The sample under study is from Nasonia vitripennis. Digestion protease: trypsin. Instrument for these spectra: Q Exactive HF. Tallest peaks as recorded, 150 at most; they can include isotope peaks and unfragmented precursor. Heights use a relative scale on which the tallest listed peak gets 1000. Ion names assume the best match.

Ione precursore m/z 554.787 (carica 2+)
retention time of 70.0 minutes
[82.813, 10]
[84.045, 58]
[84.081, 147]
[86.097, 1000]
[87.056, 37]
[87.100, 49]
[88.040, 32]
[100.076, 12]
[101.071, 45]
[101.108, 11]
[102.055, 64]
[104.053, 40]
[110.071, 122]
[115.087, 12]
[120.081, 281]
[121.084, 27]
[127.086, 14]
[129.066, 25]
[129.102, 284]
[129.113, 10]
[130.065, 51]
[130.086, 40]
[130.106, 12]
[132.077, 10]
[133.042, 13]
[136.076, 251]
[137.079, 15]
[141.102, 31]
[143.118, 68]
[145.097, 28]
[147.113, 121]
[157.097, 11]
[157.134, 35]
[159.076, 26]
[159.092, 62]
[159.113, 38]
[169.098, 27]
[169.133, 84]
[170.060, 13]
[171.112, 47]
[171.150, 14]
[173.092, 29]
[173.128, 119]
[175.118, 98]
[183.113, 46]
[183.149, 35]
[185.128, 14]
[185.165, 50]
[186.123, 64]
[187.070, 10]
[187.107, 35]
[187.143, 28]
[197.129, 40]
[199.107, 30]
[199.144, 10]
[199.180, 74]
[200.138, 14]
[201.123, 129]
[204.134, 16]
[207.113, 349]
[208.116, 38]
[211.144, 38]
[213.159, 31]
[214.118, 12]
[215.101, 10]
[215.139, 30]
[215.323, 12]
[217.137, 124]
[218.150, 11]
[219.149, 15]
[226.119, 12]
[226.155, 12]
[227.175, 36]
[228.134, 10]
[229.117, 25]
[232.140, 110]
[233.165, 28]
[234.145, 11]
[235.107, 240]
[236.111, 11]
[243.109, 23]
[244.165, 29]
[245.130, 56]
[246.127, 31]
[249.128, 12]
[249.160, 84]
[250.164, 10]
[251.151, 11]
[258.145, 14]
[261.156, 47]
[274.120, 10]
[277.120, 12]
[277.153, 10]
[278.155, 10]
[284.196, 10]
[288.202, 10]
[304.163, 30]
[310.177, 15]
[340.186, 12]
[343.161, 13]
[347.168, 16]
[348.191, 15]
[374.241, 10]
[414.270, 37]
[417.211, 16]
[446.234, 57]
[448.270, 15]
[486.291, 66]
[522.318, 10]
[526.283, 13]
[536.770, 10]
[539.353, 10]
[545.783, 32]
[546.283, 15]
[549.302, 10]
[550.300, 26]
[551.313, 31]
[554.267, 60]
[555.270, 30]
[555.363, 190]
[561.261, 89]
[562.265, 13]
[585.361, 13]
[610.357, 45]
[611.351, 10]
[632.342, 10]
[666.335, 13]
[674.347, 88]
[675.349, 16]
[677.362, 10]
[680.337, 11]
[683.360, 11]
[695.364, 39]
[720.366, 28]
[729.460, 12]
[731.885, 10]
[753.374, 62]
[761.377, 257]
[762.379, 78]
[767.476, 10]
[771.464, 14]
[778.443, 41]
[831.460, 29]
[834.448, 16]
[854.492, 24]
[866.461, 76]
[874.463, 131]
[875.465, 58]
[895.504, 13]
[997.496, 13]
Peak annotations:
175.118	y1
232.140	y2
347.168	y3
446.234	y4
561.261	y5
674.347	y6
761.377	y7
874.463	y8
235.107	b2
348.191	b3
417.211	b4-H2O
207.113	a2
545.783	p-H2O²⁺
173.128	LS-CO internal
183.113	LS-H2O internal
187.107	DV-CO internal
201.123	LS internal
215.101	DV internal
229.117	LD internal
86.097	Imm-L/I
88.040	Imm-D
120.081	Imm-F
129.113	Imm-R
87.100	Imm-L/I isotope
121.084	Imm-F isotope
208.116	a2 isotope
236.111	b2 isotope
546.283	p-H2O²⁺ isotope
562.265	y5 isotope
675.349	y6 isotope
762.379	y7 isotope
875.465	y8 isotope
Rank 1: SFLSLDVDGR, 99%
Modifications: none
Formula: C48H77N13O17
Matched intensity: 46%
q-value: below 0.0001
Precursor neutral mass: 1107.559 Da